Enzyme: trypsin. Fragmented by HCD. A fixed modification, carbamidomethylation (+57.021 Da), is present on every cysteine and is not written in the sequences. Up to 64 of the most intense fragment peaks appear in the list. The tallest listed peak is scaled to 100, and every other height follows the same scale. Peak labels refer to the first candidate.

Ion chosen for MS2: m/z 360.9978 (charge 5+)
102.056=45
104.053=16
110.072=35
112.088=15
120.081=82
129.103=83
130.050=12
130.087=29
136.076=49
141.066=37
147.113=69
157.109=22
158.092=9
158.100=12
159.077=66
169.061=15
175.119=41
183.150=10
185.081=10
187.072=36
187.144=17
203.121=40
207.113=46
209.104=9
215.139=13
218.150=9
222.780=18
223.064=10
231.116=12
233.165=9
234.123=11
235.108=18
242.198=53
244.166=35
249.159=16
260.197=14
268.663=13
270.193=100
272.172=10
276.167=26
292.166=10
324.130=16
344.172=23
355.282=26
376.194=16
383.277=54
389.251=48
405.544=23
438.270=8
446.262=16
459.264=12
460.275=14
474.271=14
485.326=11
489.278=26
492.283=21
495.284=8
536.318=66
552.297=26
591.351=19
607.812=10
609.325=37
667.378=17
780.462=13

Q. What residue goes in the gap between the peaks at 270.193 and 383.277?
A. Observed difference: 113.084. Matching residue: leucine or isoleucine (L/I). Residue mass: 113.084.

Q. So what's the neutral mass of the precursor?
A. Mass (neutral) 1799.953 Da, computed as (m/z − 1.00728) × 5.

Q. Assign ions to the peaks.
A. 147.113 y1, 438.270 y3, 667.378 y5, 780.462 y6, 459.264 y7^2+, 552.297 y9^2+, 270.193 b2, 383.277 b3, 129.103 y1-18, 130.087 y1-17, 607.812 y10-18^2+, 276.167 b5-18^2+, 242.198 a2, 355.282 a3, 324.130 internal DAH, 102.056 imm E, 110.072 imm H, 112.088 imm R-17, 136.076 imm Y

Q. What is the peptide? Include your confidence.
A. RLLEGEDAHLTQYKK - 0.99

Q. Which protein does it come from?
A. Keratin, type I cytoskeletal 17 (KRT17, Q04695), residues 386 to 400.

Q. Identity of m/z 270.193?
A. The identity of the m/z 270.193 peak is b2: the first 2 residues (RL), charge 1+.

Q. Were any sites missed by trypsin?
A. Missed cleavages: 2; C-terminal to R1 and K14.

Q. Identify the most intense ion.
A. Ion b2 is the peak at m/z 270.193: the first 2 residues (RL), charge 1+.